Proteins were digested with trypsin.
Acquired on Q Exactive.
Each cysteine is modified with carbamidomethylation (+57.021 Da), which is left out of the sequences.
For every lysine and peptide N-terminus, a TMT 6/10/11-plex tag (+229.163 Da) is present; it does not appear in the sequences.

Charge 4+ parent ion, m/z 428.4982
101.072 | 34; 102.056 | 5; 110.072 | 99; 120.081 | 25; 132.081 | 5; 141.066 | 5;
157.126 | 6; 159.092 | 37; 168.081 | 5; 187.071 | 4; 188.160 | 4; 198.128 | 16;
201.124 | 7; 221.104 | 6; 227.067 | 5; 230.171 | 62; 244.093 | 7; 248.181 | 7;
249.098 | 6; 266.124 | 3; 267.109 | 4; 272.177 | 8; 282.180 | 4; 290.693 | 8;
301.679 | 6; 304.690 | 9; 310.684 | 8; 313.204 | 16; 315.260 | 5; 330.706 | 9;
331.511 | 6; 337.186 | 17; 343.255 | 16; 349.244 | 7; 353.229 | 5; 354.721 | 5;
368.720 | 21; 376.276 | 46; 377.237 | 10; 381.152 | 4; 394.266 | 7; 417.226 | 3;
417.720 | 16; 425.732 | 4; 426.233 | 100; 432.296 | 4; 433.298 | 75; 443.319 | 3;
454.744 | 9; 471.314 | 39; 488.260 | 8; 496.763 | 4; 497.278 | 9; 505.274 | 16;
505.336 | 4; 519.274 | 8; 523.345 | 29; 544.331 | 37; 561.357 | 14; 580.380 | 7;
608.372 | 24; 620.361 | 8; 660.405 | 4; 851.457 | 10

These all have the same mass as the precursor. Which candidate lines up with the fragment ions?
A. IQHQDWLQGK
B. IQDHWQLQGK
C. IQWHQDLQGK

Pick A, IQHQDWLQGK.

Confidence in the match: very high, 99%
Explained peaks:
y1+: 376.276
y2+: 433.298
y3+: 561.357
b1+: 343.255
b2+: 471.314
b3+: 608.372
b3++: 304.690
b4++: 368.720
b5+: 851.457
b5++: 426.233
b6++: 519.274
y3-NH3+: 544.331
b5-H2O++: 417.226
b5-NH3++: 417.720
a1+: 315.260
a2+: 443.319
a3+: 580.380
int. QD: 244.093
int. QH: 266.124
int. HQD: 381.152
Imm-Q: 101.072
Imm-H: 110.072
Imm-W: 159.092
tag ion: 230.171